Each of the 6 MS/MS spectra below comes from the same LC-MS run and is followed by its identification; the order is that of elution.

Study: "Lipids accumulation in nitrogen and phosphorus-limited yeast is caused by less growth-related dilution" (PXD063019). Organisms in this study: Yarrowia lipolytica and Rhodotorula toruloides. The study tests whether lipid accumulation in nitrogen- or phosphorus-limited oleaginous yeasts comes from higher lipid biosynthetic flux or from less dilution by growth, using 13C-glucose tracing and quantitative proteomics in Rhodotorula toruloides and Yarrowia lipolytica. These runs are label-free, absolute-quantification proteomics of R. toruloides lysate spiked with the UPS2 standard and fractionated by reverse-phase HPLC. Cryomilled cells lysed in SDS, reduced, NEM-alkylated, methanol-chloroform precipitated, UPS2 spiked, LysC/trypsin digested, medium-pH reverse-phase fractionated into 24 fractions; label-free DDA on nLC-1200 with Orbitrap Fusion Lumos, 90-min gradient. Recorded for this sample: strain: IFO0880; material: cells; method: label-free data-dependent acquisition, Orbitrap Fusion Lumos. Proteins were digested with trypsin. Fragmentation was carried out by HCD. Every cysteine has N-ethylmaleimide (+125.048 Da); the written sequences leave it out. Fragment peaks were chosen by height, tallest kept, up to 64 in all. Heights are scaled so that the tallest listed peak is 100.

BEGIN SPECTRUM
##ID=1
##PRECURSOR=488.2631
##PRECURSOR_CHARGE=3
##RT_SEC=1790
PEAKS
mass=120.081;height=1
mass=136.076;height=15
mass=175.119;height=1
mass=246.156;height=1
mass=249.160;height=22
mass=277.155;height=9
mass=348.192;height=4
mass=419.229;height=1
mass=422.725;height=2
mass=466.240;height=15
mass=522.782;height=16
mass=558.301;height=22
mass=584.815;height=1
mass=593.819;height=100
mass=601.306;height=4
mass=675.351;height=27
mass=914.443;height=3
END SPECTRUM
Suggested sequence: LYAAISSRPGQSGR
Probability: 0.99
Calculated monoisotopic mass: 1461.7688 Da
Matched intensity: 99%
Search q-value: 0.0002
Assigned peaks: 136.076 [imm. Y] | 175.119 [y1] | 249.160 [a2] | 277.155 [b2] | 348.192 [b3] | 419.229 [b4] | 422.725 [y8++] | 466.240 [y9++] | 522.782 [y10++] | 558.301 [y11++] | 584.815 [y12-H2O++] | 593.819 [y12++] | 601.306 [y6] | 675.351 [y13++] | 914.443 [y9-NH3]

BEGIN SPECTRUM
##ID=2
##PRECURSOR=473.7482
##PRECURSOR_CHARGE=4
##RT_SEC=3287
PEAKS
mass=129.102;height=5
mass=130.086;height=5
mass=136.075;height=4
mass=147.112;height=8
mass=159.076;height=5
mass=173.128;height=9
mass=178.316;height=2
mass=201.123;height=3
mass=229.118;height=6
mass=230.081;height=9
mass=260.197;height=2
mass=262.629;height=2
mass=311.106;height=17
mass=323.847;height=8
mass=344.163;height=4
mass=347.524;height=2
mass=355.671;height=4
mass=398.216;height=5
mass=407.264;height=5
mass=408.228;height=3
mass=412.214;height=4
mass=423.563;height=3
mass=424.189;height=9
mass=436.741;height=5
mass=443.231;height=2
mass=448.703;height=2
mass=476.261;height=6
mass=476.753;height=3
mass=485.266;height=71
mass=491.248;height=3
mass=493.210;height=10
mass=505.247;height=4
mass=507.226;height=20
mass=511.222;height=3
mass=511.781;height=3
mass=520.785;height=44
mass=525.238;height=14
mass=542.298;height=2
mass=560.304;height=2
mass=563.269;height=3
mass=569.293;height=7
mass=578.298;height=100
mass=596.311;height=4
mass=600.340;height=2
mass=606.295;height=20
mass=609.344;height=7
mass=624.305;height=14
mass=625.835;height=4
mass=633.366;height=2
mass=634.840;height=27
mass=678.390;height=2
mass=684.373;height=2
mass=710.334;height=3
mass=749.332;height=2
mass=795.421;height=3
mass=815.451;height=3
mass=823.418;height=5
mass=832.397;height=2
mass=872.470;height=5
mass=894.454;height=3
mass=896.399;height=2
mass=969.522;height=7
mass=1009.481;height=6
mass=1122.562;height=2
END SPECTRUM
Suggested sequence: YM[Oxidation]ITVIDAPGHRDFIK
Probability: 0.99
Calculated monoisotopic mass: 1890.9662 Da
Matched intensity: 82%
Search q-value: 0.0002
Assigned peaks: 129.102 [y1-H2O] | 130.086 [y1-NH3] | 136.075 [imm. Y] | 147.112 [y1] | 173.128 [internal TV-CO] | 201.123 [internal TV] | 229.118 [internal ID] | 260.197 [y2] | 311.106 [b2] | 323.847 [y8+++] | 347.524 [y9+++] | 407.264 [y3] | 408.228 [y6++] | 423.563 [y11+++] | 424.189 [b3] | 436.741 [y7++] | 476.261 [y8-H2O++] | 476.753 [y8-NH3++] | 485.266 [y8++] | 507.226 [b4-H2O] | 511.781 [y9-H2O++] | 520.785 [y9++] | 525.238 [b4] | 560.304 [b5-CH4SO] | 563.269 [internal PGHRD] | 569.293 [y10-H2O++] | 578.298 [y10++] | 596.311 [a5] | 606.295 [b5-H2O] | 624.305 [b5] | 625.835 [y11-H2O++] | 634.840 [y11++] | 678.390 [y5] | 684.373 [y12++] | 710.334 [internal PGHRDF] | 815.451 [y6] | 872.470 [y7] | 969.522 [y8]

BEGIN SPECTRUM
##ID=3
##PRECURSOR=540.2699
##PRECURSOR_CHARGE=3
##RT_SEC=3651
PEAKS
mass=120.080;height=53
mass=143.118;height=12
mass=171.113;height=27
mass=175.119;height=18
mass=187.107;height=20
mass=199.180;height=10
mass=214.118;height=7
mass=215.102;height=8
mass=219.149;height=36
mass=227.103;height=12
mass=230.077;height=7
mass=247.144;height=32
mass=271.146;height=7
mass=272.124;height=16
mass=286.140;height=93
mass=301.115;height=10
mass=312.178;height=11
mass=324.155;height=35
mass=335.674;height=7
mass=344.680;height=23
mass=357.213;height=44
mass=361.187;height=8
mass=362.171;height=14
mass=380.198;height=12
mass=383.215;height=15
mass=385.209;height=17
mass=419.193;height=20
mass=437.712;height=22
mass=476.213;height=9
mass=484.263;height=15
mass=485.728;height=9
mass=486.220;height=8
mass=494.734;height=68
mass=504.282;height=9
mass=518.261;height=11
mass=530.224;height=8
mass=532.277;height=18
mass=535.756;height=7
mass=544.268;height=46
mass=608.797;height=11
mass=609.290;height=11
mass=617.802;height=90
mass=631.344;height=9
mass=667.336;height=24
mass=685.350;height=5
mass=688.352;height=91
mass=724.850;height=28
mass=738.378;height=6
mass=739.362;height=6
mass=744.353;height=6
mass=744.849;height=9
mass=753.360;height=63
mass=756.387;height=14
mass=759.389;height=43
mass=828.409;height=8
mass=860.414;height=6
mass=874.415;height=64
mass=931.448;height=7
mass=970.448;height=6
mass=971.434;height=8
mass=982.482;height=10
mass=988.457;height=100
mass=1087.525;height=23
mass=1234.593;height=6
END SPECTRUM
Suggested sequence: LGDVFVNDAFGTAHR
Probability: 0.99
Calculated monoisotopic mass: 1617.7900 Da
Matched intensity: 91%
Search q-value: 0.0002
Assigned peaks: 120.080 [imm. F] | 143.118 [a2] | 171.113 [b2] | 175.119 [y1] | 187.107 [internal DV-CO] | 214.118 [internal VN] | 215.102 [internal DV] | 219.149 [internal VF-CO] | 230.077 [internal ND] | 247.144 [internal VF] | 271.146 [y5++] | 272.124 [internal GDV] | 286.140 [b3] | 301.115 [internal NDA] | 312.178 [y2] | 335.674 [y6-H2O++] | 344.680 [y6++] | 357.213 [a4] | 361.187 [internal FVN] | 362.171 [internal DVF] | 380.198 [y7++] | 383.215 [y3] | 385.209 [b4] | 419.193 [internal GDVF] | 437.712 [y8++] | 476.213 [internal FVND] | 484.263 [y4] | 485.728 [y9-H2O++] | 486.220 [y9-NH3++] | 494.734 [y9++] | 504.282 [a5] | 532.277 [b5] | 535.756 [y10-NH3++] | 544.268 [y10++] | 608.797 [y11-H2O++] | 609.290 [y11-NH3++] | 617.802 [y11++] | 631.344 [b6] | 667.336 [y12++] | 688.352 [y6] | 724.850 [y13++] | 744.353 [y14-H2O++] | 744.849 [y14-NH3++] | 753.360 [y14++] | 759.389 [y7] | 860.414 [b8] | 874.415 [y8] | 931.448 [b9] | 970.448 [y9-H2O] | 971.434 [y9-NH3] | 988.457 [y9] | 1087.525 [y10] | 1234.593 [y11]

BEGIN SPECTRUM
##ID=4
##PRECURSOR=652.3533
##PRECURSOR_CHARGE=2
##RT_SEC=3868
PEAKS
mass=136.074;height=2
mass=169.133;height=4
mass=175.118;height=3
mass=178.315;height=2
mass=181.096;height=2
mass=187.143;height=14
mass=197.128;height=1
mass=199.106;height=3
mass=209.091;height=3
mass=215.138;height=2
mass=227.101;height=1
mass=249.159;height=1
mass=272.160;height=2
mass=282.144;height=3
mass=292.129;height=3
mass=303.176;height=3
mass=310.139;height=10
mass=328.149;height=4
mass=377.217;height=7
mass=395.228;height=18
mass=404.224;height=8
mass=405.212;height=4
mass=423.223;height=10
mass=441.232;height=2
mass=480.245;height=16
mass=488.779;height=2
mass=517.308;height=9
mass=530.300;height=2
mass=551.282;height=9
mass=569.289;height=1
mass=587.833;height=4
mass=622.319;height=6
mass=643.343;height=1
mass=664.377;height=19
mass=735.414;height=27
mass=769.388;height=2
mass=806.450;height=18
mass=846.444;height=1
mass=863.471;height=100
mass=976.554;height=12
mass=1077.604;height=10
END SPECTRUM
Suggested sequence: EPTIGAAFLTQR
Probability: 0.99
Calculated monoisotopic mass: 1302.6932 Da
Matched intensity: 87%
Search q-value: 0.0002
Assigned peaks: 175.118 [y1] | 187.143 [internal TI-CO] | 197.128 [internal TI-H2O] | 199.106 [a2] | 209.091 [b2-H2O] | 215.138 [internal TI] | 227.101 [b2] | 272.160 [internal TIG] | 303.176 [y2] | 310.139 [b3-H2O] | 328.149 [b3] | 404.224 [y3] | 423.223 [b4-H2O] | 441.232 [b4] | 480.245 [b5-H2O] | 488.779 [y9++] | 517.308 [y4] | 530.300 [y10-H2O++] | 551.282 [b6-H2O] | 569.289 [b6] | 587.833 [y11++] | 622.319 [b7-H2O] | 643.343 [prec-H2O++] | 664.377 [y5] | 735.414 [y6] | 769.388 [b8-H2O] | 806.450 [y7] | 846.444 [y8-NH3] | 863.471 [y8] | 976.554 [y9] | 1077.604 [y10]

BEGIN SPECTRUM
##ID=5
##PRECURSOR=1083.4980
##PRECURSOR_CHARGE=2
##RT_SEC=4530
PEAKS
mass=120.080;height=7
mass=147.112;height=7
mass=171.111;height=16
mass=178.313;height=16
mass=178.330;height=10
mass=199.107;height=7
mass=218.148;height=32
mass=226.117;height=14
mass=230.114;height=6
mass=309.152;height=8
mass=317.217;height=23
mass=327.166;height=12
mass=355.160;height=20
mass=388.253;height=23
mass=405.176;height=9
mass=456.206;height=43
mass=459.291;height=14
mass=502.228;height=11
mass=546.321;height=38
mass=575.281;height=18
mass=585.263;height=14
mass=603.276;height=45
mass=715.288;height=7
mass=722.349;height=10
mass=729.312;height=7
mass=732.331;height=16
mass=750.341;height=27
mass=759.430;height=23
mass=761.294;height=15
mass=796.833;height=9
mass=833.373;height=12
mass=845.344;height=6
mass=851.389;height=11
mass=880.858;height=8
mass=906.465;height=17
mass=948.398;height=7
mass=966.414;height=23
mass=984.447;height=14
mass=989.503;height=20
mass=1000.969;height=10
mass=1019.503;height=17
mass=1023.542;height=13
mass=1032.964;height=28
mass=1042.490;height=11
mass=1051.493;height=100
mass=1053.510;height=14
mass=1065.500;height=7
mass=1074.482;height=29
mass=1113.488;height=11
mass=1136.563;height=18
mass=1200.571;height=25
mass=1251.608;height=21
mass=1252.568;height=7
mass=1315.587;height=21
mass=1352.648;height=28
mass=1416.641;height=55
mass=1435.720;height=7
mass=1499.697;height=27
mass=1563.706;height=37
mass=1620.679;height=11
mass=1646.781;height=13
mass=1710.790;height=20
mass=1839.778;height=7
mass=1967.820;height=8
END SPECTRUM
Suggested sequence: TPQEFFTDFM[Oxidation]M[Oxidation]GGVSAAVAK
Probability: 0.99
Calculated monoisotopic mass: 2164.9809 Da
Matched intensity: 83%
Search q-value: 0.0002
Assigned peaks: 120.080 [imm. F] | 147.112 [y1] | 171.111 [a2] | 199.107 [b2] | 218.148 [y2] | 226.117 [internal PQ] | 230.114 [internal SAA] | 309.152 [b3-H2O] | 317.217 [y3] | 327.166 [b3] | 355.160 [internal PQE] | 388.253 [y4] | 405.176 [internal QEF] | 456.206 [b4] | 459.291 [y5] | 502.228 [internal PQEF] | 546.321 [y6] | 575.281 [a5] | 585.263 [b5-H2O] | 603.276 [b5] | 722.349 [a6] | 732.331 [b6-H2O] | 750.341 [b6] | 759.430 [y9] | 833.373 [b7-H2O] | 851.389 [b7] | 906.465 [y10] | 948.398 [b8-H2O] | 966.414 [b8] | 984.447 [y18++] | 989.503 [y11-CH4SO] | 1000.969 [y19-CH4SO++] | 1032.964 [y19++] | 1051.493 [prec-CH4SO++] | 1053.510 [y11] | 1074.482 [prec-H2O++] | 1113.488 [b9] | 1136.563 [y12-CH4SO] | 1200.571 [y12] | 1315.587 [y13] | 1352.648 [y14-CH4SO] | 1416.641 [y14] | 1563.706 [y15] | 1620.679 [b14] | 1646.781 [y16-CH4SO] | 1710.790 [y16]

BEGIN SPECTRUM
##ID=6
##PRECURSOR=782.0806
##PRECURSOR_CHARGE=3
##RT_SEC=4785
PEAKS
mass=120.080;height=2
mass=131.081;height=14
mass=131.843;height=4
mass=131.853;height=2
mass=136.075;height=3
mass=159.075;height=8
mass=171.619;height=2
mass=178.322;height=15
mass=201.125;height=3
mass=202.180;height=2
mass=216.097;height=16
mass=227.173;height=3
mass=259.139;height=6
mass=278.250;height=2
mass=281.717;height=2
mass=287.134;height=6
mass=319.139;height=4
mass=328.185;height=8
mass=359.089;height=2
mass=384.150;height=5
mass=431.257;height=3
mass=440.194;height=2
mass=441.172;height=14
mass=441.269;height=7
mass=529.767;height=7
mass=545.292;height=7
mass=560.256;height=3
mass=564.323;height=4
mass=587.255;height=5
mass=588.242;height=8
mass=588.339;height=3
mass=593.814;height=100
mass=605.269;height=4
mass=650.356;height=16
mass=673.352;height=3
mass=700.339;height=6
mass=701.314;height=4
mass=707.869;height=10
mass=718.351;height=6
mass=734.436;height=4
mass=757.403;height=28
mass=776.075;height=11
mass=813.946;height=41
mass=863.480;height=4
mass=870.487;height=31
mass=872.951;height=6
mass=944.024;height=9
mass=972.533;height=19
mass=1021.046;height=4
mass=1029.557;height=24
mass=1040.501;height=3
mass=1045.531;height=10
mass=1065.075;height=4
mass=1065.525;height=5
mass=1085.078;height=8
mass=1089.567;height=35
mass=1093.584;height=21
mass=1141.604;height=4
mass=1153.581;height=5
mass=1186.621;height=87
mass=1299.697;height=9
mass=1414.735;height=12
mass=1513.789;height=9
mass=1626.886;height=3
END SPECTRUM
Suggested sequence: SAGANGFIIVDLPPEEAVNFRK
Probability: 0.99
Calculated monoisotopic mass: 2343.2223 Da
Matched intensity: 88%
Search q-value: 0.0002
Assigned peaks: 120.080 [imm. F] | 131.081 [a2] | 159.075 [b2] | 216.097 [b3] | 227.173 [internal II] | 259.139 [a4] | 287.134 [b4] | 319.139 [internal NGF] | 328.185 [internal IVD] | 384.150 [b5-NH3] | 440.194 [b6-H2O] | 441.172 [b6-NH3] | 441.269 [internal IIVD] | 545.292 [y9++] | 564.323 [y4] | 587.255 [b7-H2O] | 588.242 [b7-NH3] | 593.814 [y10++] | 605.269 [b7] | 650.356 [y11++] | 700.339 [b8-H2O] | 707.869 [y12++] | 718.351 [b8] | 734.436 [y6] | 757.403 [y13++] | 776.075 [prec-H2O+++] | 813.946 [y14++] | 863.480 [y7] | 870.487 [y15++] | 944.024 [y16++] | 972.533 [y17++] | 1021.046 [y18-NH3++] | 1029.557 [y18++] | 1045.531 [b11] | 1065.075 [y19++] | 1085.078 [y20-NH3++] | 1089.567 [y9] | 1093.584 [y20++] | 1186.621 [y10] | 1299.697 [y11] | 1414.735 [y12] | 1513.789 [y13] | 1626.886 [y14]